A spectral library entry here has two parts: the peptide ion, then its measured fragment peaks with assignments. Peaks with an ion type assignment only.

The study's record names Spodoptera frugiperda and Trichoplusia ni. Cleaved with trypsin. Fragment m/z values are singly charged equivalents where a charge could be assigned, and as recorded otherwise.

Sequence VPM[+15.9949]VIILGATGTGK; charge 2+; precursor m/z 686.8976
129.102: 22 "y1-H2O"
130.086: 9 "y1-NH3"
147.112: 17 "y1"
169.134: 18 "a2"
197.128: 12 "b2"
280.167: 16 "b3-CH4SO"
344.164: 77 "b3"
457.250: 16 "int PM[+15.9949]VI"
573.295: 53 "y7-H2O"
591.314: 68 "y7"
637.359: 85 "y13++"
704.396: 66 "y8"
817.476: 85 "y9"
930.564: 100 "y10"
1029.622: 67 "y11"
1112.668: 18 "y12-CH4SO"
Confidence: secure, 99%